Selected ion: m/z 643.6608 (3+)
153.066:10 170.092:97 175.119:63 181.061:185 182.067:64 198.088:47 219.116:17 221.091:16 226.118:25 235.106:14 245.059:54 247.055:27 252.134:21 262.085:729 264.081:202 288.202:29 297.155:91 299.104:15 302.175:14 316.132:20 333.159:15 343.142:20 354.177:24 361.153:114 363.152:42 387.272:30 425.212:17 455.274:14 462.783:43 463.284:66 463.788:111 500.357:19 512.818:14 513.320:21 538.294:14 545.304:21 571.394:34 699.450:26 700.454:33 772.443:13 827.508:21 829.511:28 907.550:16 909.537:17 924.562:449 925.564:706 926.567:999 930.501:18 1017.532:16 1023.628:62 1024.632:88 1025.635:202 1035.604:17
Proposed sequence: ILC[Carbamidomethyl]HM[Oxidation]QLSSAQVEQLR
Estimated confidence: fairly high
Modified residues: carbamidomethylation on C3 and oxidation on M5; Elemental formula: C80H137N25O26S2; Precursor error: -0.1 ppm; Share of listed intensity explained: 3%; Backbone bonds with an ion: 5 of 15; Protein: Transmembrane 9 superfamily member 1 (Tm9sf1, Q9DBU0); Residues: 105-120; Protein's organism: Mus musculus; Observed mass: 1927.961 Da; Order not shown by the fragments: I1-L7, S9-V12, E13-Q14
Explained peaks: 175.119 = y1, 288.202 = y2, 545.304 = y4, 930.501 = y8, 1017.532 = y9
Probable co-eluting peptide: NM[Oxidation]VPQQALVIR (2+), giving 262.085 = b2, 361.153 = b3, 387.272 = y3, 500.357 = y4, 571.394 = y5, 699.450 = y6, 827.508 = y7, 924.562 = y8, 1023.628 = y9

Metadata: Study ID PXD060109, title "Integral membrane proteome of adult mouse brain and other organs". Sample from Mus musculus. Sample conditions: genotype: wild type; material: intestine; extract: integral membrane fraction (carbonate-extracted); time: adult. Cleaved with trypsin.